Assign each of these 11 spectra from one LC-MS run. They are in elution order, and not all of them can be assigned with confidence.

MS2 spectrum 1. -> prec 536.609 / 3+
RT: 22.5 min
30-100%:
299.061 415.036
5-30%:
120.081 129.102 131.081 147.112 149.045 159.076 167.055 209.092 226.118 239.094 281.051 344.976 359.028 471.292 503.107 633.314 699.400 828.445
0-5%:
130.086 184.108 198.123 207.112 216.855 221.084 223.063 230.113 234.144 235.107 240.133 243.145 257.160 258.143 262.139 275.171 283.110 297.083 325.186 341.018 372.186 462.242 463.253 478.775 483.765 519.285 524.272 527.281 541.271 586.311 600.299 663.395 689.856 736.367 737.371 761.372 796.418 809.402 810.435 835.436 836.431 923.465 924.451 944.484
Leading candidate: SAALPSHSSAISQHSK
Chance of being right: 0.90
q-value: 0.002
Fragment annotation:
147.112  y1
234.144  y2
944.484  y9
541.271  y10++
633.314  y12++
689.856  y13++
159.076  b2
230.113  b3
527.281  b6
129.102  y1-H2O
130.086  y1-NH3
325.186  b4-H2O
131.081  a2

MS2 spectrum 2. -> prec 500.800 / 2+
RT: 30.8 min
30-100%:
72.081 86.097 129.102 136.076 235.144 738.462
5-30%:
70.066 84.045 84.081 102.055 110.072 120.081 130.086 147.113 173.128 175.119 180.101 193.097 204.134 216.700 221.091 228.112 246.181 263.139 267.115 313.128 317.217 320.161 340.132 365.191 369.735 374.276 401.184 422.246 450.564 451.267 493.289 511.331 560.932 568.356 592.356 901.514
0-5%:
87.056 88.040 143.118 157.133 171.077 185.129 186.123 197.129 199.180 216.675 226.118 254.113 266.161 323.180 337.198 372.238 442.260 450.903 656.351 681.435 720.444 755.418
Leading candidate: VYGLGHKVK
Chance of being right: 0.99
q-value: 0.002
Fragment annotation:
147.113  y1
246.181  y2
374.276  y3
511.331  y4
568.356  y5
681.435  y6
738.462  y7
369.735  y7++
451.267  y8++
263.139  b2
320.161  b3
755.418  b7
129.102  y1-H2O
130.086  y1-NH3
235.144  a2
193.097  YG-CO internal
221.091  YG internal
266.161  HK internal
323.180  GHK internal
365.191  GLGH internal
72.081  Imm-V
84.081  Imm-K-NH3
86.097  Imm-L/I
110.072  Imm-H
136.076  Imm-Y

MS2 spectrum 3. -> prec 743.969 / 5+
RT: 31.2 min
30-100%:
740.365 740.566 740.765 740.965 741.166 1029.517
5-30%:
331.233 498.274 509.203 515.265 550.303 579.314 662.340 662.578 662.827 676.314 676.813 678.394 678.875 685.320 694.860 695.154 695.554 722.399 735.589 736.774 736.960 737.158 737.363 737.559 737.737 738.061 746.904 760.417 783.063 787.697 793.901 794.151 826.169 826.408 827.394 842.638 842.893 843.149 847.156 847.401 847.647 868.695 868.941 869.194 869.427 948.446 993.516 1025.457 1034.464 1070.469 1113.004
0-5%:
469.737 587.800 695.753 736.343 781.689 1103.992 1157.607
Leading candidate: EDGNKPGKEDGNKPGKEDGN[Deamidated]GVHVVKPGDTVNDIAK
Chance of being right: 0.80
Fragment annotation:
331.233  y3
760.417  y7
1029.517  y10
515.265  y10++
1157.607  y11
579.314  y11++
678.394  y13++
746.904  y14++
498.274  y14+++
550.303  y16+++
783.063  y23+++
695.154  y34^5
826.408  b8
1070.469  b10
685.320  b13++
948.446  b18++
1034.464  b20++
787.697  b23+++
676.314  b13-H2O++
676.813  b13-NH3++
1025.457  b20-H2O++
1103.992  b22-NH3++
740.365  prec-H2O^5
740.566  prec-NH3^5
740.765  prec-NH3^5 iso1
740.965  prec-NH3^5 iso2
741.166  prec-NH3^5 iso3

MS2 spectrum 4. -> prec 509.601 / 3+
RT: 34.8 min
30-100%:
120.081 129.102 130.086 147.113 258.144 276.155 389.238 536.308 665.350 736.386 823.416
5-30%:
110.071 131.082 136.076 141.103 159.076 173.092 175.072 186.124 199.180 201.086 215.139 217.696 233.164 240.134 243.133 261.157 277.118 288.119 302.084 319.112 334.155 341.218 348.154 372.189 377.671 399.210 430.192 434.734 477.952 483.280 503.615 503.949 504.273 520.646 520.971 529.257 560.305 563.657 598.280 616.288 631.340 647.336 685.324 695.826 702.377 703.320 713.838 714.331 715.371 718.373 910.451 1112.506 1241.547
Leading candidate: PPMEKELAAGQVEK
Chance of being right: 0.90
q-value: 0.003
Fragment annotation:
147.113  y1
276.155  y2
560.305  y5
631.340  y6
702.377  y7
715.371  y13++
129.102  y1-H2O
130.086  y1-NH3
258.144  y2-H2O
348.154  b6-NH3++

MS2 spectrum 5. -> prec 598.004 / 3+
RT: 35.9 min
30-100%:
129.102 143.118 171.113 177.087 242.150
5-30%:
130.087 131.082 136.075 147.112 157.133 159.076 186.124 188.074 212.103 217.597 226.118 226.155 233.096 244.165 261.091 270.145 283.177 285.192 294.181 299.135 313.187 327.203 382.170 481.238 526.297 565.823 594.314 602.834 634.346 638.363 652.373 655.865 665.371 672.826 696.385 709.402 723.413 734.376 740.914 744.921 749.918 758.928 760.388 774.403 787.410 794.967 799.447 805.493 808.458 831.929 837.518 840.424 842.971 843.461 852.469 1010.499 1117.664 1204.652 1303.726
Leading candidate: AVAAPTKGKPPVPNSTVSA
Chance of being right: 0.85
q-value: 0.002
Fragment annotation:
177.087  y2
774.403  y8
171.113  b2
242.150  b3
313.187  b4
1117.664  b12
758.928  b16++
808.458  b17++
159.076  y2-H2O
852.469  y18-NH3++
749.918  b16-H2O++
842.971  b18-H2O++
843.461  b18-NH3++
143.118  a2
285.192  a4
270.145  APT internal
283.177  GKP internal
294.181  PPV internal
299.135  PNS internal
327.203  PTK internal

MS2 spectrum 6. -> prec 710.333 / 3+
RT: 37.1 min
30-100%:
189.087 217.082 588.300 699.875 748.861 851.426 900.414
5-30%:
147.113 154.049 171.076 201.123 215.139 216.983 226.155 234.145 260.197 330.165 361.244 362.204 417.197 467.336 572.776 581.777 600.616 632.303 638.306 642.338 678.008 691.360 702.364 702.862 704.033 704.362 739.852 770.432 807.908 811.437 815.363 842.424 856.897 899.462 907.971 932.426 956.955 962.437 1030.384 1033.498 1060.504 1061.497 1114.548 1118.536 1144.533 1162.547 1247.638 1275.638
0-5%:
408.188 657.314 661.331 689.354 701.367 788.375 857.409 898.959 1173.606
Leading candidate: SEISTDPKLKSGMS[Phospho]PEQSK
Chance of being right: 0.95
Also possible: SEISTDPKLKS[Phospho]GMSPEQSK [0.05]
Fragment annotation (best match):
147.113  y1
234.145  y2
362.204  y3
588.300  y5
1030.384  y9
748.861  y13++
856.897  y15++
900.414  y16++
600.616  y16+++
956.955  y17++
638.306  y17+++
217.082  b2
330.165  b3
417.197  b4
657.314  y6-H3PO4
1060.504  y10-H3PO4
699.875  y13-H3PO4++
739.852  y13-H2O++
807.908  y15-H3PO4++
851.426  y16-H3PO4++
907.971  y17-H3PO4++
189.087  a2
201.123  IS internal
226.155  PK internal
467.336  PKLK internal

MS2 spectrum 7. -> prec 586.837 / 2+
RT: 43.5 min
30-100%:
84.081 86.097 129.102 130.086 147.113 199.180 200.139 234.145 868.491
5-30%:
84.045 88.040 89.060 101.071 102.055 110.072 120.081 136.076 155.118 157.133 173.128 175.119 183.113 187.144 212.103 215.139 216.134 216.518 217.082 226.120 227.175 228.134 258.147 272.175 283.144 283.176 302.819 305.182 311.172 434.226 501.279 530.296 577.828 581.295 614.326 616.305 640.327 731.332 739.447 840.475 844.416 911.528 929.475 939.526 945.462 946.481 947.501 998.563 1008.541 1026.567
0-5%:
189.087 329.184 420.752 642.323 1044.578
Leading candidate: LILRNEEASK
Chance of being right: 0.99
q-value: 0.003
Fragment annotation:
147.113  y1
234.145  y2
305.182  y3
434.226  y4
530.296  y9++
227.175  b2
739.447  b6
868.491  b7
939.526  b8
1026.567  b9
129.102  y1-H2O
130.086  y1-NH3
216.134  y2-H2O
929.475  y8-NH3
1008.541  b9-H2O
199.180  a2
911.528  a8
998.563  a9
577.828  prec-H2O++
84.045  Imm-E-H2O
84.081  Imm-K-NH3
86.097  Imm-L/I
102.055  Imm-E

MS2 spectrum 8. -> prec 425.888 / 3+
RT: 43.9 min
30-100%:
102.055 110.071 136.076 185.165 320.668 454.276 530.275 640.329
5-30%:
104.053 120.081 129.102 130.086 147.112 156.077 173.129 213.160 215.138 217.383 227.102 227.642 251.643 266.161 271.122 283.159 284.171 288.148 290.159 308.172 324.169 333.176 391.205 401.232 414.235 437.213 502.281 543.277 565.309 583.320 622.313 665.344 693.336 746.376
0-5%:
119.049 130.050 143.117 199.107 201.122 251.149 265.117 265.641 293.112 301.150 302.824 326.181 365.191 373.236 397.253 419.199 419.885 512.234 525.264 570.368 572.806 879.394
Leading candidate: MRLEYEGLHK
Chance of being right: 0.99
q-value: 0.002
Fragment annotation:
147.112  y1
284.171  y2
397.253  y3
454.276  y4
227.642  y4++
583.320  y5
746.376  y6
572.806  y9++
288.148  b2
401.232  b3
201.122  b3++
530.275  b4
265.641  b4++
693.336  b5
879.394  b7
129.102  y1-H2O
130.086  y1-NH3
266.161  y2-H2O
565.309  y5-H2O
283.159  y5-H2O++
271.122  b2-NH3
373.236  a3
502.281  a4
665.344  a5
419.885  prec-H2O+++
251.149  LH internal
265.117  EY-CO internal
293.112  EY internal
308.172  GLH internal
437.213  EGLH internal
102.055  Imm-E
104.053  Imm-M
110.071  Imm-H
136.076  Imm-Y

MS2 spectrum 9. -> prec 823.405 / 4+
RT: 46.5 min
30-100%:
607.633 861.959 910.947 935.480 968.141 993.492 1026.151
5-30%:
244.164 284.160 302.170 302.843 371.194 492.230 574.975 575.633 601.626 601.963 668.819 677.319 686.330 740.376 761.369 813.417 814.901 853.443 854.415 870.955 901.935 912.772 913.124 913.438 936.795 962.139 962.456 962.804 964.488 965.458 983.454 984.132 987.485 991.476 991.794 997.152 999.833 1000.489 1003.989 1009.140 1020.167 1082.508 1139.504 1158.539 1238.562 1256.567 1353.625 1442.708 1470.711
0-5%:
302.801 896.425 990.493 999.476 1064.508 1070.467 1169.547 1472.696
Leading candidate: TLSSPSNRPSGEASVPPTSAVGRMYPPRS[Phospho]PK
Chance of being right: 0.80
Fragment annotation:
244.164  y2
761.369  y6
910.947  y16++
607.633  y16+++
1003.989  y18++
968.141  y27+++
997.152  y28+++
1026.151  y29+++
302.170  b3
686.330  b14++
1470.711  b15
962.456  b20++
813.417  y15-H3PO4++
861.959  y16-H3PO4++
901.935  y16-H2O++
1442.708  y27-H2O++
284.160  b3-H2O
371.194  b4-H2O
1353.625  b14-H2O
677.319  b14-H2O++

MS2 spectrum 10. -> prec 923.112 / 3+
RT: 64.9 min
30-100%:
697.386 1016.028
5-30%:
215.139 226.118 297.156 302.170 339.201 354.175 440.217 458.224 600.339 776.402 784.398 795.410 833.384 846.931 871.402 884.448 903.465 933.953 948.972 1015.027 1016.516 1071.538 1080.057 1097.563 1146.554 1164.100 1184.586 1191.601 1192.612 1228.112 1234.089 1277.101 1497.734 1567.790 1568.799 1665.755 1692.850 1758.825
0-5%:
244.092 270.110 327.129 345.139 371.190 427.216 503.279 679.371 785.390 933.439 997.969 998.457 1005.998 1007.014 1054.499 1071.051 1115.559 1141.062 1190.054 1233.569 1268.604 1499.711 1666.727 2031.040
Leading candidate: TISSSPSIESLPGGREFTGS[Phospho]PPPSATK
Chance of being right: 0.65
Also possible: TISSSPSIESLPGGREFT[Phospho]GSPPPSATK [0.20]
Fragment annotation (best match):
503.279  y5
600.339  y6
697.386  y7
1665.755  y16
833.384  y16++
933.439  y18++
997.969  y19++
1054.499  y20++
1146.554  y22++
1190.054  y23++
1233.569  y24++
1277.101  y25++
215.139  b2
302.170  b3
679.371  y7-H2O
1071.538  y11-H3PO4
1567.790  y16-H3PO4
784.398  y16-H3PO4++
948.972  y19-H3PO4++
1097.563  y22-H3PO4++
1141.062  y23-H3PO4++
1184.586  y24-H3PO4++
1228.112  y25-H3PO4++
1268.604  y25-NH3++
371.190  b4-H2O
458.224  b5-H2O
884.448  b9-H2O
427.216  PSIE internal
1568.799  y16-H3PO4 iso1

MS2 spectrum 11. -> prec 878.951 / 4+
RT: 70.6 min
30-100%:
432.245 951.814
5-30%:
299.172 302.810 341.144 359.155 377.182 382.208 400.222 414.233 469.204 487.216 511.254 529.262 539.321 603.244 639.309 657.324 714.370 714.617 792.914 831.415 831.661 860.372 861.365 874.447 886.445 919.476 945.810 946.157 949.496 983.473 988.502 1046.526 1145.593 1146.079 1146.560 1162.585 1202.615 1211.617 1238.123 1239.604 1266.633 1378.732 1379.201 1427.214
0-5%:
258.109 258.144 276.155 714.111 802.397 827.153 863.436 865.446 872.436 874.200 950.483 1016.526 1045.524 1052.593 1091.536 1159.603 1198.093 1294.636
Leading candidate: AVQTEQPPALANGFQSVHEALRSEPSSFVPTSK selected as M+3
Chance of being right: 0.90
Fragment annotation:
432.245  y4
949.496  y9
886.445  y16++
1145.593  y21++
1202.615  y22++
1238.123  y23++
1294.636  y24++
863.436  y24+++
919.476  y26+++
1427.214  y27++
951.814  y27+++
299.172  b3
400.222  b4
529.262  b5
657.324  b6
414.233  y4-H2O
382.208  b4-H2O
511.254  b5-H2O
639.309  b6-H2O
258.109  EQ internal
341.144  QTE-H2O internal
359.155  QTE internal
487.216  QTEQ internal

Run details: The biological material was derived from Mus musculus. Recorded for this sample: strain: NRAS-mutated mouse melanoma cells; material: cultured melanoma cells; medium: HAM F-12 with 10% fetal bovine serum; extract: anti-ARAF immunoprecipitation, on-bead tryptic digest. Protein digestion was performed with trypsin. The fragmentation method was HCD, and the measurements were made on Q Exactive HF-X.